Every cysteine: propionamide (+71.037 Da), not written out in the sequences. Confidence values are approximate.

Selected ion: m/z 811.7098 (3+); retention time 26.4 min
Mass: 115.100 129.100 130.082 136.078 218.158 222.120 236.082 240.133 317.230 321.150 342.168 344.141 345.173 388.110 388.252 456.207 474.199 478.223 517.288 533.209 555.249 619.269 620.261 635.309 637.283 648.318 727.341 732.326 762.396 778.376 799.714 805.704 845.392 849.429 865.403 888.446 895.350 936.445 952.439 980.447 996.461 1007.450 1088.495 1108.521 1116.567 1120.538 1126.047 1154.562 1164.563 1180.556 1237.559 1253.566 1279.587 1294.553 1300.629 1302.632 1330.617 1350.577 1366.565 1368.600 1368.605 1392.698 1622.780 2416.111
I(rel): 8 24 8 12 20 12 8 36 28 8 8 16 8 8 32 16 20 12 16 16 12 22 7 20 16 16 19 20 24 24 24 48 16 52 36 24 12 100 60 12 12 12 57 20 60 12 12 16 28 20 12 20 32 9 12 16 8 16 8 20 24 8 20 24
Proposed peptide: EKSEYKMEIDDLSSNM[+15.9949]EAVAK, probability 0.80 or EKSEYKMEIDDLSSNMESVAK, probability 0.20
Observed mass: 2432.108 Da
Ions assigned, assuming the first: [(952.439, "y9"), (1088.495, "y19(2+)"), (805.704, "precursor-18(3+)"), (240.133, "b2-18"), (865.403, "y8"), (388.252, "y4"), (778.376, "y7"), (619.269, "b5-18"), (1180.556, "y11"), (732.326, "b12-18(2+)"), (1253.566, "b10"), (1368.600, "b11"), (456.207, "b4-18"), (517.288, "y5"), (637.283, "b5"), (1350.577, "b11-18"), (136.078, "Y immonium"), (980.447, "y17(2+)"), (1007.450, "b8-18"), (1120.538, "b9-18"), (345.173, "b3"), (620.261, "b5-17")]

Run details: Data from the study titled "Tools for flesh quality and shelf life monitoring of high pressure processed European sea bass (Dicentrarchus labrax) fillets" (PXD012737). Derived from Dicentrarchus labrax. Conditions of this sample: run type: pooled QC. Protein cleavage by trypsin. Analysis was carried out on TripleTOF 5600.